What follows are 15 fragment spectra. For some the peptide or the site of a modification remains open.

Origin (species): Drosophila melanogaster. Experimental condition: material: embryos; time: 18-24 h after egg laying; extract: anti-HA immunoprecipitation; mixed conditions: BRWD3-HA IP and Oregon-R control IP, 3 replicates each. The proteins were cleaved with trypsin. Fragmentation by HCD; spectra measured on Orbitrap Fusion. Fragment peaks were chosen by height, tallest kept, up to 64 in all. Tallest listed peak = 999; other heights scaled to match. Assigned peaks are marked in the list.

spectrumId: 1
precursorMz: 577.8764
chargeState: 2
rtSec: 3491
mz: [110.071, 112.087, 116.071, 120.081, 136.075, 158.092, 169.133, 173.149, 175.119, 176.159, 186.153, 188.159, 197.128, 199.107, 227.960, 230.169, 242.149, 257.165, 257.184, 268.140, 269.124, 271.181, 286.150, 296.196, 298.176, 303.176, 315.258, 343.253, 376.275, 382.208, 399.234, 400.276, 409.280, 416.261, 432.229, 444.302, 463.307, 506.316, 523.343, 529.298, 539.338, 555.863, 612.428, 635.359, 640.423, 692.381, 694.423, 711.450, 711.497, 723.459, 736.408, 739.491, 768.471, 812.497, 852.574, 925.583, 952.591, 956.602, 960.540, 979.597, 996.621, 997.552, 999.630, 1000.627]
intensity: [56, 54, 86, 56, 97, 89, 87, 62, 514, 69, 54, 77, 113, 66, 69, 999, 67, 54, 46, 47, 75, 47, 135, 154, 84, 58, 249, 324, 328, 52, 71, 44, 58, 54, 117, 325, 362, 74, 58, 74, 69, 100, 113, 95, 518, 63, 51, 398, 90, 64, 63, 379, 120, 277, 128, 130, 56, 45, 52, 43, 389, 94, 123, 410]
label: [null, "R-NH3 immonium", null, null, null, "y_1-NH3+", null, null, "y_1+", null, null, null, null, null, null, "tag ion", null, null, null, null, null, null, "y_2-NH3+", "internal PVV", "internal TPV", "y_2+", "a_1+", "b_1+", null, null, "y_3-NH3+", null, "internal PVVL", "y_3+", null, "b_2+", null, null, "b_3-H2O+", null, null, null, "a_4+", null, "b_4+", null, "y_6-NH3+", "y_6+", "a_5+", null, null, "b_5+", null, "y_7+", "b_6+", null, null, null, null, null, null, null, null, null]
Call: (tmt)-ITPVVLQR
P(correct): 99%
Residues the ladder does not order: P3-V4

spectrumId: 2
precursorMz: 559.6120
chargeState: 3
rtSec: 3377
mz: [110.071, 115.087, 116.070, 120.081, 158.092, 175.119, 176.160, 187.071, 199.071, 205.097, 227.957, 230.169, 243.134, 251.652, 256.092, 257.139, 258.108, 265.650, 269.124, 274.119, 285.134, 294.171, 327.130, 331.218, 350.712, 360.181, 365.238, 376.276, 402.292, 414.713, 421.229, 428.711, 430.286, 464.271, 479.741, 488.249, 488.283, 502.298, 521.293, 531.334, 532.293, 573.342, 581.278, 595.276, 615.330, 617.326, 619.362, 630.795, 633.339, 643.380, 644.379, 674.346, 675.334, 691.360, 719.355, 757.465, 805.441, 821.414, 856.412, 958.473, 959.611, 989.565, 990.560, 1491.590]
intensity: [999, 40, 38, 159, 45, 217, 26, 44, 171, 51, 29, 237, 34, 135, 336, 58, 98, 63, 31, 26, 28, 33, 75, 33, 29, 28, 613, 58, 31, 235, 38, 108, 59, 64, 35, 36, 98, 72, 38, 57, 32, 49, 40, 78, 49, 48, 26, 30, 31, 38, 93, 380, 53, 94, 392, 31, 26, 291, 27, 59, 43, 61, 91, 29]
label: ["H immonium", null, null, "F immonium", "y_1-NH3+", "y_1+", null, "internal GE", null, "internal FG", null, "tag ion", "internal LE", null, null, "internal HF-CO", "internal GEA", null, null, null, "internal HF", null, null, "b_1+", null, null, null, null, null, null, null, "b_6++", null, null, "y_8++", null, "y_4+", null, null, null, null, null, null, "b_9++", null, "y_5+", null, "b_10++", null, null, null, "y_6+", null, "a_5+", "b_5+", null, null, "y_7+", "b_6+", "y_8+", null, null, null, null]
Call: (tmt)-TN(-nh3)GAYHFGEALER
P(correct): 70%

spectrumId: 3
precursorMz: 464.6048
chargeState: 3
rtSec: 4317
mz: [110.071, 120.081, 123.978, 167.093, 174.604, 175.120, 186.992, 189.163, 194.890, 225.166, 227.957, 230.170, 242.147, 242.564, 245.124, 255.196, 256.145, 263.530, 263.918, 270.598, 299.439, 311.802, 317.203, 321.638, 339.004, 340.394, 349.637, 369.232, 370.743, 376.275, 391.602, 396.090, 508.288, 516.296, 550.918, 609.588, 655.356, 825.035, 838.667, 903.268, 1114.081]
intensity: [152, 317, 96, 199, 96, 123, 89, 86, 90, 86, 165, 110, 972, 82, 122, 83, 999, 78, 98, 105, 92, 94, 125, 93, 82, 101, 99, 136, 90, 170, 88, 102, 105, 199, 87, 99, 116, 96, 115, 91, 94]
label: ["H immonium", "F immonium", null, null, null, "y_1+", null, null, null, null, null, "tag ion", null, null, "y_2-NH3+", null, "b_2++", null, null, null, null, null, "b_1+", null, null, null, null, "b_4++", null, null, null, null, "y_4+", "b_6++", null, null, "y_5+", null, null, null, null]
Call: (tmt)-SH(cam)LLFFVSR
P(correct): 90%
Protein: Protein disulfide-isomerase (Pdi, P54399)
Residues the ladder does not order: V7-S8

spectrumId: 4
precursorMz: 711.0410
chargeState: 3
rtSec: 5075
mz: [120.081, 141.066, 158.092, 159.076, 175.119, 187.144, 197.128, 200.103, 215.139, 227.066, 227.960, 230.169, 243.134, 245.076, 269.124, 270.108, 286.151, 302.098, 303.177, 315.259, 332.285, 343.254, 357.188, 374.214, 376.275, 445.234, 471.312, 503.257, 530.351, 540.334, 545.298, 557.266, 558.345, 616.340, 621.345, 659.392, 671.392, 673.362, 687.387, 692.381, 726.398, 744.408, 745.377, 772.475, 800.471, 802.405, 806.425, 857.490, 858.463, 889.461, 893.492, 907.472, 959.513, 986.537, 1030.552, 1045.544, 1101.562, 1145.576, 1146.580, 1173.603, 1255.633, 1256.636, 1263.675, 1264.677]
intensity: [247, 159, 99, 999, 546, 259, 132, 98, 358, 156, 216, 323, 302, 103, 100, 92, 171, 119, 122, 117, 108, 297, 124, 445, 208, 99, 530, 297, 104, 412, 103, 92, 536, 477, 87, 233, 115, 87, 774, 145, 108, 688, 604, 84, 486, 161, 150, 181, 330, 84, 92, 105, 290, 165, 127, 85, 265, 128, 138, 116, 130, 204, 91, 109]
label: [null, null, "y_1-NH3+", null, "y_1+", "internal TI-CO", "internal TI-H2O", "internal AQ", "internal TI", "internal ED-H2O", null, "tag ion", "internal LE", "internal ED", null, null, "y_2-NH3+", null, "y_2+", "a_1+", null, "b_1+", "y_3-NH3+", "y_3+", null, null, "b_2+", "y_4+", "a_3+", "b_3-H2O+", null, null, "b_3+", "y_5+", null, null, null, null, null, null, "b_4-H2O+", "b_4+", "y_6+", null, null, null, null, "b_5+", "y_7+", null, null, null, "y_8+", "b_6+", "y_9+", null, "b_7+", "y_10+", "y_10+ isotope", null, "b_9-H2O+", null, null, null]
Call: (tmt)-IQSE(cam)LEDATIELEAQR
P(correct): 70%
Alternatives: (tmt)-IQSELE(cam)DATIELEAQR, 5%

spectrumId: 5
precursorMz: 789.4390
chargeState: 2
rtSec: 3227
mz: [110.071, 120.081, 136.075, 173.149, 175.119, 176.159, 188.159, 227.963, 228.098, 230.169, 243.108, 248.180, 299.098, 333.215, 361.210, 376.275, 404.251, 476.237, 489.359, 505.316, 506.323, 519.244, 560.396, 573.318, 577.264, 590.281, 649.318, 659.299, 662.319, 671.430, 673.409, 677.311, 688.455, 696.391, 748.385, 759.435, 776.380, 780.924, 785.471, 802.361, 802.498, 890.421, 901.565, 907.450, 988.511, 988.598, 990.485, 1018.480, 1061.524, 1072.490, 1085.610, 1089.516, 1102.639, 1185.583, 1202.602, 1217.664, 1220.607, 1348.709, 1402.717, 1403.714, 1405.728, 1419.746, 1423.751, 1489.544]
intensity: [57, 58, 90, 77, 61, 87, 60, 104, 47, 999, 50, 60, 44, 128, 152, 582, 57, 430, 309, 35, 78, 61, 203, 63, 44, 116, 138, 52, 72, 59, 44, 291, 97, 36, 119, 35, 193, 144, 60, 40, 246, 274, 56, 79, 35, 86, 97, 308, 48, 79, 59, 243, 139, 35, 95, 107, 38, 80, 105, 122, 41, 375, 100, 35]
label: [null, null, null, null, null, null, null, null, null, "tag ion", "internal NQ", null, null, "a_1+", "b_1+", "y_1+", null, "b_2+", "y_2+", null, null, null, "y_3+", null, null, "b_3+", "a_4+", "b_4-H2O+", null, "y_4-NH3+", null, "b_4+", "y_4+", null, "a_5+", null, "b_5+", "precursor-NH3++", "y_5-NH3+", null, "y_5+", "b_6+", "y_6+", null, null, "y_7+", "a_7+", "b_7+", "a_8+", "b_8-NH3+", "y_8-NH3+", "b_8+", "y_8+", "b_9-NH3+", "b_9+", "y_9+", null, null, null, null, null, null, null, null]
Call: (tmt)-MDNSVNQALK(tmt)
P(correct): 99%
Protein: Vitellogenin-1 (Yp1, P02843)
Residues the ladder does not order: none

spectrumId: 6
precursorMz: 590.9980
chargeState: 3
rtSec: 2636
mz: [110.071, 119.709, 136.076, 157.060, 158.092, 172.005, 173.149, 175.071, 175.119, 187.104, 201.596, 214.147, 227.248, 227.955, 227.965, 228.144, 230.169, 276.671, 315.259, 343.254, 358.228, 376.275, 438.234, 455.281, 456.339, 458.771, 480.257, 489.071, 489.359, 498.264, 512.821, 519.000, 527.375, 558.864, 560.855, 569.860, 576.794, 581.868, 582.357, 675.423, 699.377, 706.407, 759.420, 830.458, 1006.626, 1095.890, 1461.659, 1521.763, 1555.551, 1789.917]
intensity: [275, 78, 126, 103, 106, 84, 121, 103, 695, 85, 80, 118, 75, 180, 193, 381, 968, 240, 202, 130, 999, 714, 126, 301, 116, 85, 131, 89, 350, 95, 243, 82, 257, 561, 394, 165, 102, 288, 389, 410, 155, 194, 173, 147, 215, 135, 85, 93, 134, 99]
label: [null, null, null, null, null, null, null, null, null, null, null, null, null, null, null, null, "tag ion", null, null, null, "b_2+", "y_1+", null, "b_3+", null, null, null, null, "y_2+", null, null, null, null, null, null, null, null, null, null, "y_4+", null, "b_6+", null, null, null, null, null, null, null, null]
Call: (tmt)-AGPPPGSSSQGEIK(tmt) as its M+1 isotope
P(correct): 90%
Protein: LD23187p (Dmel\CG6686, Q95TU2)
Residues the ladder does not order: A1-G2, P4-G6, S7-Q10, G11-E12

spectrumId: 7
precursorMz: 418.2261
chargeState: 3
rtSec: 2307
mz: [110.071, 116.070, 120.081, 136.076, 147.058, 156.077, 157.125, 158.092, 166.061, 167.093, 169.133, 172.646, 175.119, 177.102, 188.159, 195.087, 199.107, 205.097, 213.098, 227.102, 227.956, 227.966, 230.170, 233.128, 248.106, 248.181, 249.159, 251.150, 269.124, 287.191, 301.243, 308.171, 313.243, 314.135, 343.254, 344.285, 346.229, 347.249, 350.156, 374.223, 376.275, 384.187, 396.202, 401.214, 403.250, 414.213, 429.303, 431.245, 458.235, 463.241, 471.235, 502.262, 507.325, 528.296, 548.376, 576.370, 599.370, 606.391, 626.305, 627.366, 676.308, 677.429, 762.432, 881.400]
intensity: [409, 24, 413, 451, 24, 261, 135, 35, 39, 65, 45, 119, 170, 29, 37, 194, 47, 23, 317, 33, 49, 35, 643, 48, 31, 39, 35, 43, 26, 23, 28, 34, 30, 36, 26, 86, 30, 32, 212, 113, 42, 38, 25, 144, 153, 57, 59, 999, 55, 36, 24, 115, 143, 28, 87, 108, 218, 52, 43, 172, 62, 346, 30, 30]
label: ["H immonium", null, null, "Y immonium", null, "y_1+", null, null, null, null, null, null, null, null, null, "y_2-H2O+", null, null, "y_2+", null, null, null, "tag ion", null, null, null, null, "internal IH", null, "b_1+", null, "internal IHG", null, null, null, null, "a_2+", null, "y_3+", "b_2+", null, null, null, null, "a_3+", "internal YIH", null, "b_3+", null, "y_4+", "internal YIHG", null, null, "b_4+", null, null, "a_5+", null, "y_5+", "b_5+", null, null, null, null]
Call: (tmt)-GSGPVYIHGH
P(correct): 99%
Protein: Nucleoplasmin-like protein (Nlp, Q27415)
Residues the ladder does not order: none

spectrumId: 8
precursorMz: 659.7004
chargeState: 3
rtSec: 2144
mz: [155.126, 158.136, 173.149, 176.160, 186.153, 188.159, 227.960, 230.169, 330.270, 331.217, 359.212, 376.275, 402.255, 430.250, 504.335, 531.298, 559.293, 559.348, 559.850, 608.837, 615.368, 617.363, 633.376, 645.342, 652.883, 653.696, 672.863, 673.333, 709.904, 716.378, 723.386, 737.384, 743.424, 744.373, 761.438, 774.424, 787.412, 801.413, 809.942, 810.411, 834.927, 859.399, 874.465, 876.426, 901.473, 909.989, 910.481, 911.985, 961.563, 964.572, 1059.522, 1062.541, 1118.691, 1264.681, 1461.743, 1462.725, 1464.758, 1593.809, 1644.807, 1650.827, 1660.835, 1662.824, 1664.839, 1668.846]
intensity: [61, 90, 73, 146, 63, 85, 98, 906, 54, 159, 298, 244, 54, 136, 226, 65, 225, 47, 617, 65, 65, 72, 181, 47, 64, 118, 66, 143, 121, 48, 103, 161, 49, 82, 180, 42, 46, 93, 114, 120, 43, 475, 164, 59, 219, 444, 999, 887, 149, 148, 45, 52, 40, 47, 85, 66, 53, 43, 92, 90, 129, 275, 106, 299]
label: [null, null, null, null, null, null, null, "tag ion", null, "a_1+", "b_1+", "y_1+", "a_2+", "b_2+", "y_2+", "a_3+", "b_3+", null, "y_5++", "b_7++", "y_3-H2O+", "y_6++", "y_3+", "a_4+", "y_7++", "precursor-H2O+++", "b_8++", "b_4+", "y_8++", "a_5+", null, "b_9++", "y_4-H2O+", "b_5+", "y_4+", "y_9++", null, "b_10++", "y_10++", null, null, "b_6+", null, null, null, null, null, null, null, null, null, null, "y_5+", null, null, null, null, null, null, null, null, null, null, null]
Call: (tmt)-EAENADK(tmt)QEQK(tmt)
P(correct): 75%

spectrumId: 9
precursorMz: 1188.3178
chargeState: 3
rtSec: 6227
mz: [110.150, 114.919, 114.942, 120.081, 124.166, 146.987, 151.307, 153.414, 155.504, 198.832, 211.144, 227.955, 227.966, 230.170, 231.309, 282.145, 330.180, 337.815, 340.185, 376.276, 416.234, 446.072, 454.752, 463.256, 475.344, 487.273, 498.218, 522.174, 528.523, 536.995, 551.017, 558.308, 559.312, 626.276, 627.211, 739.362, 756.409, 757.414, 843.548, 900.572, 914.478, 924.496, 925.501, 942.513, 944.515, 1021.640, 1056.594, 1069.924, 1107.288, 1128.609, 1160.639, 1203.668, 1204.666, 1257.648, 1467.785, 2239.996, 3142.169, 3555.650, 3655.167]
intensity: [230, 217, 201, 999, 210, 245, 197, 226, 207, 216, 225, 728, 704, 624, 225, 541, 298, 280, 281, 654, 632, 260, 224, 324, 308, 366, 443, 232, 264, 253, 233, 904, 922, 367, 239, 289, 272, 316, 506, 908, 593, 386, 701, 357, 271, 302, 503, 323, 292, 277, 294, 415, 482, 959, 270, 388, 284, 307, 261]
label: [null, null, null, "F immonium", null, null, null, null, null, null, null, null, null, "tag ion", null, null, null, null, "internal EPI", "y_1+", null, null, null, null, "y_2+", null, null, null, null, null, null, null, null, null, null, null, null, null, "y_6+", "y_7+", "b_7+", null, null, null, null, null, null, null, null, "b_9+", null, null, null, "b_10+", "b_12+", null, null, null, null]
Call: (tmt)-SPLTGNDLTEPIEFNLMFATQIGPTGLVK(tmt) as its M+1 isotope
P(correct): 85%
Protein: Glycine--tRNA ligase (GlyRS, Q9VUK8)
Residues the ladder does not order: S1-D7, L8-T9, P11-I12, E13-I22, P24-L27

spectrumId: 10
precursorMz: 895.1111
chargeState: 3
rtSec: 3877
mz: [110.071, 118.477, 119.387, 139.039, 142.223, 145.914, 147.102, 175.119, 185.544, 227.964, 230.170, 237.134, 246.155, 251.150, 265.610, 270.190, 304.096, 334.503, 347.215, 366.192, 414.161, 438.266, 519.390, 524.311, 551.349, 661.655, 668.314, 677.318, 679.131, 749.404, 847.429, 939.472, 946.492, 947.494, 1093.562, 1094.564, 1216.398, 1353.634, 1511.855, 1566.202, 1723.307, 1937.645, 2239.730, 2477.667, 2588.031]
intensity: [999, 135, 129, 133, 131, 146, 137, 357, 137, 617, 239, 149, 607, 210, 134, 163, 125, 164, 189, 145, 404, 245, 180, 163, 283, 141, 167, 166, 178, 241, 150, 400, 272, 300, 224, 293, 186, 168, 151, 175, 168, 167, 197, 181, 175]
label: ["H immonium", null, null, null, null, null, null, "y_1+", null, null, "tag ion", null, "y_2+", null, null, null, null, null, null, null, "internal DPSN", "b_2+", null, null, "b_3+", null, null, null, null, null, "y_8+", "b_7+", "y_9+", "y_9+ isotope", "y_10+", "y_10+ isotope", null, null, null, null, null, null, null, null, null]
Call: (tmt)-AHLASDDPSNDVHFVQGLTSDAR as its M+2 isotope
P(correct): 90%
Protein: Protein outspread (osp, Q27421)
Residues the ladder does not order: A1-H2, A4-D7, P8-H13, Q16-D21

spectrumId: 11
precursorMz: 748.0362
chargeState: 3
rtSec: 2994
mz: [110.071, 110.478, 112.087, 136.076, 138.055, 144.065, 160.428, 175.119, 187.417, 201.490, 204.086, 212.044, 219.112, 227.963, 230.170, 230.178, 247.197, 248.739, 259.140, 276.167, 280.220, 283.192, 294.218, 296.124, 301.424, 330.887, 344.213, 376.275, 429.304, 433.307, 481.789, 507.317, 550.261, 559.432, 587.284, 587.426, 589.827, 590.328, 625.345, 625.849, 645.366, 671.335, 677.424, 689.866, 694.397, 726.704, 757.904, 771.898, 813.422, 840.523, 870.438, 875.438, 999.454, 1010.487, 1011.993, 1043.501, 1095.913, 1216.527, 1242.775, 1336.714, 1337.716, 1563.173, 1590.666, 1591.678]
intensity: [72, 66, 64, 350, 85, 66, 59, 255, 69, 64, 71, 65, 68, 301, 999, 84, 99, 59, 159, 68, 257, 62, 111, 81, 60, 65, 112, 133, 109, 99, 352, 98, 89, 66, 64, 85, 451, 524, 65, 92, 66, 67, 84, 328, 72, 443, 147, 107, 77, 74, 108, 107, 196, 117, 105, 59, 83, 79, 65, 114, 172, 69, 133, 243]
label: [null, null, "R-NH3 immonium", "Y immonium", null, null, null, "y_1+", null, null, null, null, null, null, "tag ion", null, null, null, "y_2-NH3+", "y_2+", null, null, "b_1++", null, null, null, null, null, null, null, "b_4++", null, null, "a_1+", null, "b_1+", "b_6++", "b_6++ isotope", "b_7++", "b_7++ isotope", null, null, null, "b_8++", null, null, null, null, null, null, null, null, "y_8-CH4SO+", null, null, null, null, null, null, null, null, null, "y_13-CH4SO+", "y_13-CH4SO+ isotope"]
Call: (tmt)-K(tmt)PYDTDAEYM(ox)NYTR as its M+1 isotope
P(correct): 99%
Protein: Protein flightless-1 (fliI, Q24020)
Residues the ladder does not order: P2-D4, T5-D6, Y9-Y12

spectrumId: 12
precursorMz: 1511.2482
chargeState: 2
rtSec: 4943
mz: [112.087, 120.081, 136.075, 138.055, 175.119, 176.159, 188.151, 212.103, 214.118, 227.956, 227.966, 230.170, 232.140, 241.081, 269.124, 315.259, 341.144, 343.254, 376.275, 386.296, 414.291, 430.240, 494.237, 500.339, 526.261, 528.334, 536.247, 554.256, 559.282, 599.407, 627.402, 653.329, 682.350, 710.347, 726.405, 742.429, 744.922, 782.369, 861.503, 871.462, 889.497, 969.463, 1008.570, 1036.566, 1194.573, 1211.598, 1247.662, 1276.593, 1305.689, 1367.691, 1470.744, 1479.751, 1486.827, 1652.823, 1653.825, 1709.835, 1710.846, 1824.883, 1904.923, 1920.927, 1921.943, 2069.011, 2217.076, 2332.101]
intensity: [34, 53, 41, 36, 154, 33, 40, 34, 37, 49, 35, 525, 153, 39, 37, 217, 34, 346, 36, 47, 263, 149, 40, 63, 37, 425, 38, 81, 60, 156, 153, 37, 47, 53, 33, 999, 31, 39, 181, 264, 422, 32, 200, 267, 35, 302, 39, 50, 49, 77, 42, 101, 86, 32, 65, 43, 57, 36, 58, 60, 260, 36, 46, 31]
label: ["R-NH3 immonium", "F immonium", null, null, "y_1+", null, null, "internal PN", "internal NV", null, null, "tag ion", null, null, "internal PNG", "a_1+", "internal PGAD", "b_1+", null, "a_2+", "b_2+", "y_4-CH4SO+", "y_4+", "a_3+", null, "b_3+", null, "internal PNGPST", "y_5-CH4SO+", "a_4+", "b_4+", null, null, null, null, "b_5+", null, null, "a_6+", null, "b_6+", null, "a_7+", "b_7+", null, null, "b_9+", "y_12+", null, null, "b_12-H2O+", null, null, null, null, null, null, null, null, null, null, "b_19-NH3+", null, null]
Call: (tmt)-LANVDFFPNGPSTGVPGADN(deam)VVEATM(ox)R
P(correct): 85%
Residues the ladder does not order: P8-N9, G10-V15, P16-E23, A24-M26

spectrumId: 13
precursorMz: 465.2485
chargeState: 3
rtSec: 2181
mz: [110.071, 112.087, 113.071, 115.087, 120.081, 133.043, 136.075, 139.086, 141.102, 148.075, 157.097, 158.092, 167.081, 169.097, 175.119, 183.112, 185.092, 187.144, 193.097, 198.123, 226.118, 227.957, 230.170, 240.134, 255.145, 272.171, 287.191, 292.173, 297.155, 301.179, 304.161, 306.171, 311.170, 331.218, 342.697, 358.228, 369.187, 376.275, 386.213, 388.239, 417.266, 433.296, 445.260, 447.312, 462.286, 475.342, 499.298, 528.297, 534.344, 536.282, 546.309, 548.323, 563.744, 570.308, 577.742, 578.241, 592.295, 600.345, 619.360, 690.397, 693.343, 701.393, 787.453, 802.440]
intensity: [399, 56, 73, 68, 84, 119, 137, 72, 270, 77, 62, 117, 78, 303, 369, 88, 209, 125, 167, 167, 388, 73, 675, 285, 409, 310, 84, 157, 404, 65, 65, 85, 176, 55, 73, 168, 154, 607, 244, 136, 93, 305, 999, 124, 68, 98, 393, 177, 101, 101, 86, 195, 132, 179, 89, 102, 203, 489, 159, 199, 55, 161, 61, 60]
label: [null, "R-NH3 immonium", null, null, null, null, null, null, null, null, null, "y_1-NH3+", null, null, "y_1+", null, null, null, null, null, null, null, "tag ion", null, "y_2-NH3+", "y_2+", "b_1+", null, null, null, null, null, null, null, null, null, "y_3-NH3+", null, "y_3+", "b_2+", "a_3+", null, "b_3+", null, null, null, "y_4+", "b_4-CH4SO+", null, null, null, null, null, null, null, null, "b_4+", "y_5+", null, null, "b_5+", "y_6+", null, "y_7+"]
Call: (tmt)-GTGM(ox)TTTINPR
P(correct): 99%
Protein: Cytosol aminopeptidase (loopin-1, Q7K2S9)
Residues the ladder does not order: none

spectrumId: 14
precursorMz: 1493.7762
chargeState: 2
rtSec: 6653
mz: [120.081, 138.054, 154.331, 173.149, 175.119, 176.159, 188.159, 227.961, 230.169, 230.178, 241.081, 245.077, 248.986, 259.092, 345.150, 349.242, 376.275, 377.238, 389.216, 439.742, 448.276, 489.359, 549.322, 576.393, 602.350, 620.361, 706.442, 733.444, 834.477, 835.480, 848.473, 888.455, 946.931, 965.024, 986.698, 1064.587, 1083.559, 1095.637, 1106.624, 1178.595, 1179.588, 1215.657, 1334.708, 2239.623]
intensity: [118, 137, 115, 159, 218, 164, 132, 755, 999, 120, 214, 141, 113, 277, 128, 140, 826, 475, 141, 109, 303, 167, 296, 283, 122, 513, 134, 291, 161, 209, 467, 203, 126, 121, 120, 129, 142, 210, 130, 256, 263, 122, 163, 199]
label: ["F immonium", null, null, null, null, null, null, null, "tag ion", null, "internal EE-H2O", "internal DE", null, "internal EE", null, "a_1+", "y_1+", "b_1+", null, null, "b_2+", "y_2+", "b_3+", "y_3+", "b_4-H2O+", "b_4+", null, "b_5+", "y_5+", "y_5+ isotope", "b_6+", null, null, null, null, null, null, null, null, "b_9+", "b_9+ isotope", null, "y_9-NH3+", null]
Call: (tmt)-FATALDTNDIDEVQQ(deam)FLEESIK(tmt) as its M+1 isotope
P(correct): 50%
Alternatives: (tmt)-FATALDTNDIDEVQQFLEESIK(tmt) as its M+2 isotope, 20%; (tmt)-FATALDTNDIDEVQ(deam)QFLEESIK(tmt) as its M+1 isotope, 10%; (tmt)-FATALDTN(deam)DIDEVQQFLEESIK(tmt) as its M+1 isotope, 5%
Protein: DNA ligase 1 (DNAlig1, Q9W1H4)

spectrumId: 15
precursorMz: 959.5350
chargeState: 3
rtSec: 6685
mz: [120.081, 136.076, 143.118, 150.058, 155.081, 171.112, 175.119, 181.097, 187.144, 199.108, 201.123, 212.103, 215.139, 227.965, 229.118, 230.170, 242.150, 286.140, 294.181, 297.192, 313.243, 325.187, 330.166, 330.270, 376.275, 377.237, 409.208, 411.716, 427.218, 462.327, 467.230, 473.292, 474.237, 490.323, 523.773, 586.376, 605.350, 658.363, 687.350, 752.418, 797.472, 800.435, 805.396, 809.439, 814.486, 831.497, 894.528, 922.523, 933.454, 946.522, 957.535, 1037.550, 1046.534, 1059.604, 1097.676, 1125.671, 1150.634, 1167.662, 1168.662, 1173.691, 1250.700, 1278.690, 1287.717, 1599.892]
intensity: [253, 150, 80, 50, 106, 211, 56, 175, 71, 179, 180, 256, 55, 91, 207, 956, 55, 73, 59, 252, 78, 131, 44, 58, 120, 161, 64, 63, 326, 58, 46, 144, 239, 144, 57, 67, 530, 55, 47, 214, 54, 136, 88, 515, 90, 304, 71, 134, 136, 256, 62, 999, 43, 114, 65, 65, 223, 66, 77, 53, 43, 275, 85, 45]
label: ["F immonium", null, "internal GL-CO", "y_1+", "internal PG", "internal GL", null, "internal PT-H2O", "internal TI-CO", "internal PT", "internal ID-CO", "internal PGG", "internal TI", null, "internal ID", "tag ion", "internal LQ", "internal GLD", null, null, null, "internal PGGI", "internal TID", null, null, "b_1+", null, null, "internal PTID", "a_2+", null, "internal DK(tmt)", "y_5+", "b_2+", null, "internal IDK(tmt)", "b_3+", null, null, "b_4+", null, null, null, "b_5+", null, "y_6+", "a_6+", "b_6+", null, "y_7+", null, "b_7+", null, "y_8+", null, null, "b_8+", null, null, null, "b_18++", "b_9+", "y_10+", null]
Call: (tmt)-FIDFGLDLQPTIDLIDK(tmt)PGGIM
P(correct): 99%
Residues the ladder does not order: P10-I12, D13-L14, G19-I21